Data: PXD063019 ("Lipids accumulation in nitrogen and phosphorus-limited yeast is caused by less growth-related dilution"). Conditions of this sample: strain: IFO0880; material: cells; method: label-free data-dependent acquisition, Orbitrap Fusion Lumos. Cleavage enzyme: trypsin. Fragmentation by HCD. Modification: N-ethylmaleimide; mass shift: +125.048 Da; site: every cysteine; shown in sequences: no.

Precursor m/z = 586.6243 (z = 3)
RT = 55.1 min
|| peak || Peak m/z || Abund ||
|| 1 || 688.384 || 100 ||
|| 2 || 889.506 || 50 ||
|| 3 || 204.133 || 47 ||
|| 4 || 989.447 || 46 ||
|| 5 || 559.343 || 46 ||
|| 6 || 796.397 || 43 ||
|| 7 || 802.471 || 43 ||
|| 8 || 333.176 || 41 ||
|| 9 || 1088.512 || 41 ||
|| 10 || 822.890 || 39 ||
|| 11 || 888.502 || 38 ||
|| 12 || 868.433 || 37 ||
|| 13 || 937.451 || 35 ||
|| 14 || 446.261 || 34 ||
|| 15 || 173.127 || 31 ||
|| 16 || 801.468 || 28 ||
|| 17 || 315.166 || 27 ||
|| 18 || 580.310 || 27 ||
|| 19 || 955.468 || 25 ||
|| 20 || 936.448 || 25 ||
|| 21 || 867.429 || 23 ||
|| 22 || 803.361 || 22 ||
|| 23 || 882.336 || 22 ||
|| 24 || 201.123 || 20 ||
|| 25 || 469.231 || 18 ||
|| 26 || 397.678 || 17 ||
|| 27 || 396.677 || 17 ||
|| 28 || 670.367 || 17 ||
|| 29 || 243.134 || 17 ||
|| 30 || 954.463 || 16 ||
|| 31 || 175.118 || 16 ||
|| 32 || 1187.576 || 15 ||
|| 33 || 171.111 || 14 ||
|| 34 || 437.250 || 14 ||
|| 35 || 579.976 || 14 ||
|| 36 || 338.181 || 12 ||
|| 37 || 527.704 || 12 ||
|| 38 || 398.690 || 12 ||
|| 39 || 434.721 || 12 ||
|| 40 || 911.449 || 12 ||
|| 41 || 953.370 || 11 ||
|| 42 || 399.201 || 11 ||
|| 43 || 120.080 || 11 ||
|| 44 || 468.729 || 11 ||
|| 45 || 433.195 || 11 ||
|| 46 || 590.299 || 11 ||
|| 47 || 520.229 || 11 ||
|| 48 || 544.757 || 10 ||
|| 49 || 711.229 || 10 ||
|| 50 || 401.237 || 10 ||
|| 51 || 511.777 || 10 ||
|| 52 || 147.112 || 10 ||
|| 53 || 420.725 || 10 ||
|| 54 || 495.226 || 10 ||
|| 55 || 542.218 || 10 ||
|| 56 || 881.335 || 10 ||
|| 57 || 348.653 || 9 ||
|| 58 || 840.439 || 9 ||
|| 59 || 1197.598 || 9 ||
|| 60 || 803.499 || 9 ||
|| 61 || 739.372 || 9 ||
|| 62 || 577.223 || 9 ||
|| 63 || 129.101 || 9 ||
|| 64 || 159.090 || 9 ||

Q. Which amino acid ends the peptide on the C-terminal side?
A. The residue is lysine (K).

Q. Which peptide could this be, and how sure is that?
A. IGANNTVVWDEAHFGK
Confidence: 99%
Competing matches: none

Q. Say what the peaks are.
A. 204.133 [y2], 989.447 [y8], 1088.512 [y9], 822.890 [y15^2+], 315.166 [internal NTV], 803.361 [y7], 1187.576 [y10], 171.111 [b2], 338.181 [b4-H2O], 120.080 [immonium F], 544.757 [y9^2+], 147.112 [y1], 495.226 [y8^2+], 129.101 [y1-H2O], 159.090 [immonium W]

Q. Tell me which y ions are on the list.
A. y1, y2, y7, y8, y9, y10 and y15.